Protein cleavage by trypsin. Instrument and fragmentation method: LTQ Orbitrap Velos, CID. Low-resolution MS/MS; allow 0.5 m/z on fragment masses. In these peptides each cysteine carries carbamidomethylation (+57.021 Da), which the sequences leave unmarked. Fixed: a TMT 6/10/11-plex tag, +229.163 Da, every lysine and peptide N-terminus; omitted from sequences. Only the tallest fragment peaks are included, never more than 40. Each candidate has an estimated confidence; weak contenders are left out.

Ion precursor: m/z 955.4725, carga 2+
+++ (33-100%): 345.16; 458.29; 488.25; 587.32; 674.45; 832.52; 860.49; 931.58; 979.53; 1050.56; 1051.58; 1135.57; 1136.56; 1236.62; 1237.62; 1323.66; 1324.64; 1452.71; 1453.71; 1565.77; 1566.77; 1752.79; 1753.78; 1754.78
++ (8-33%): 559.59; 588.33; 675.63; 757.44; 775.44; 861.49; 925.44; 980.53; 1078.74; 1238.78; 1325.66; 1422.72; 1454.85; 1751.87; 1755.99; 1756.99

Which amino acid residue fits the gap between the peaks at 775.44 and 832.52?
With a residue mass of 57.02, glycine (G) matches the gap of 57.08.

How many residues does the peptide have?
15 residues.

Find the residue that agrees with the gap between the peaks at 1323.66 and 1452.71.
The interval measures 129.05 and matches glutamate (E), residue mass 129.04.

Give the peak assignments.
y5 488.25, y7 +WW 860.49, y8 +A 931.58, y9 +F 1078.74, y10 +G 1135.57, y11 +T 1236.62, y12 +S 1323.66, y13 +E 1452.71, y14 +I 1565.77, b1 +D 345.16, b2 +I 458.29, b3 +E 587.32, b5 +ST 775.44, b6 +G 832.52, b7 +F 979.53, b8 +A 1050.56, b10 +WW 1422.72, b5-H2O 757.44, y6 or b4 674.45, b3 isotope 588.33, y7 isotope 861.49, b7 isotope 980.53, b8 isotope 1051.58, y10 isotope 1136.56, y11 isotope 1237.62, y12 isotope 1324.64, y13 isotope 1453.71, y14 isotope 1566.77

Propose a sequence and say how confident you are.
DIESTGFAWWAGNAR
How sure: almost certain

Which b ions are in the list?
b1, b2, b3, b5, b6, b7, b8 and b10.

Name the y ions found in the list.
y5, y7, y8, y9, y10, y11, y12, y13 and y14.